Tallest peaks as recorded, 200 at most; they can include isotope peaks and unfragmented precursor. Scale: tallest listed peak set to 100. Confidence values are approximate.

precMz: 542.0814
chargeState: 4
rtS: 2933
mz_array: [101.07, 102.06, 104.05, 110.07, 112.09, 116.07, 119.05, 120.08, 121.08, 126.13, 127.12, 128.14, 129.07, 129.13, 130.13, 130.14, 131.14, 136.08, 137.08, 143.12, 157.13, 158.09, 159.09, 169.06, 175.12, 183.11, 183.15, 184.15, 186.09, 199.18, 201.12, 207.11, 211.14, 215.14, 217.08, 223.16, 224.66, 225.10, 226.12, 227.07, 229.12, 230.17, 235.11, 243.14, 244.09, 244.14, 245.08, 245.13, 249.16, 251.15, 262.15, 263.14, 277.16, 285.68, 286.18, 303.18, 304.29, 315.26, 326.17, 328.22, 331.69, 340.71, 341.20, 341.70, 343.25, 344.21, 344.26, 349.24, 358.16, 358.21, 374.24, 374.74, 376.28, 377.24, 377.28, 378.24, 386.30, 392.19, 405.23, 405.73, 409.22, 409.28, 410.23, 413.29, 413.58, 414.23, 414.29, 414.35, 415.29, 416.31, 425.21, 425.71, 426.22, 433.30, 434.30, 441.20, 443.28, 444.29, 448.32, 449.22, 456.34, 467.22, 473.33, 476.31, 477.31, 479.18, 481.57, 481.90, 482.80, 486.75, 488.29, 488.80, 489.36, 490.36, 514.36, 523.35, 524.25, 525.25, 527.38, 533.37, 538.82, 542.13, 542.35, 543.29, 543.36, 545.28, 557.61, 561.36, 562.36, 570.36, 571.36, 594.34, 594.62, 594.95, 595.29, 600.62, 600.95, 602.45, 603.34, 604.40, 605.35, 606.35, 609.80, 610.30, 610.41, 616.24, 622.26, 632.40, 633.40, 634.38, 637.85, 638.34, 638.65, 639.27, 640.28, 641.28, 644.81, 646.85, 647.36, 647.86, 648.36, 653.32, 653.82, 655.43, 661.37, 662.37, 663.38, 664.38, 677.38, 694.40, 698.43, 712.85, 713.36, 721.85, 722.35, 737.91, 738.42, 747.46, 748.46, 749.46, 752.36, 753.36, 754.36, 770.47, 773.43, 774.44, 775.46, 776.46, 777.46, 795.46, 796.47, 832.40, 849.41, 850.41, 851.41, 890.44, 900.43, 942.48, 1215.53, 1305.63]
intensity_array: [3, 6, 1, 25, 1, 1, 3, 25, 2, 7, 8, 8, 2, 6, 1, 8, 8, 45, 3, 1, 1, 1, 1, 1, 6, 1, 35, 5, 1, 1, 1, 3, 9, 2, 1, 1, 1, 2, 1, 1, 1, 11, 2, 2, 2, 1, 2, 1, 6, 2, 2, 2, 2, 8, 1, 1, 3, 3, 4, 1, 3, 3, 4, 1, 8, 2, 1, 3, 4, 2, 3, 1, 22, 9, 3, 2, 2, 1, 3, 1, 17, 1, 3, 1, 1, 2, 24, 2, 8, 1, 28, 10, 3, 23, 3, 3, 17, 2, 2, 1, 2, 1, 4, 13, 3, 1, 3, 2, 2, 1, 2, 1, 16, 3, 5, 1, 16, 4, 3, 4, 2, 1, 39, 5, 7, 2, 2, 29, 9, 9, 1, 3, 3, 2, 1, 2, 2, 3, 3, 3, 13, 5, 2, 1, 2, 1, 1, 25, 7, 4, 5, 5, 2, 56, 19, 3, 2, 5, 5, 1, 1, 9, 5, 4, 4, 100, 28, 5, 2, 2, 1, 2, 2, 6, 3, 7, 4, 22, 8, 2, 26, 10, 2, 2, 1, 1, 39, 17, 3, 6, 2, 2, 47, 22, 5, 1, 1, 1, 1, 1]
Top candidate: (tmt)-IAPVHIDTESISALIK(tmt) - 99%
Modifications: a TMT 6/10/11-plex tag on the N-terminus and a TMT 6/10/11-plex tag on K16 | Theoretical neutral mass: 2164.2873 Da | Explained intensity: 19% | Cleavages seen: 11 of 15 | Order not shown by the fragments: P3-V4, I6-D7, I11-A13
Annotation: 102.06 [imm E]; 110.07 [imm H]; 126.13 [tag reporter]; 127.12 [tag reporter]; 128.14 [tag reporter]; 129.13 [tag reporter]; 130.13 [tag reporter]; 130.14 [tag reporter]; 131.14 [tag reporter]; 230.17 [tag ion]; 315.26 [a1]; 343.25 [b1]; 344.26 [b1 isotope]; 374.24 [b5++]; 374.74 [b5++ isotope]; 376.28 [y1]; 377.28 [y1 isotope]; 386.30 [a2]; 414.29 [b2]; 415.29 [b2 isotope]; 488.29 [b7++]; 488.80 [b7++ isotope]; 489.36 [y2]; 490.36 [y2 isotope]; 538.82 [b8++]; 594.34 [b9-H2O++]; 602.45 [y3]; 603.34 [b9++]; 610.41 [b4]; 637.85 [b10-H2O++]; 646.85 [b10++]; 694.40 [b11-H2O++]; 737.91 [b12-H2O++]; 738.42 [b12-H2O++ isotope]; 747.46 [b5]; 748.46 [b5 isotope]; 749.46 [b5 2nd isotope]; 773.43 [b13-H2O++]
Probably co-isolated: (tmt)-LAFAYLEDLHSEFDEQHGK(tmt) (5+), giving 433.30 [y2]; 561.36 [b3]; 570.36 [y3]; 632.40 [b4]; 795.46 [b5]; 1305.63 [y9]

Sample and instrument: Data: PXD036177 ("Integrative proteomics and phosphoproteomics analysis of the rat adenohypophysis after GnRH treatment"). This sample is of Rattus norvegicus origin. Sample details: material: adenohypophysis; multiplexed conditions: negative control and GnRH (gonadorelin) treated. Enzyme: trypsin. Fragmentation was carried out by HCD, with Q Exactive HF as the instrument.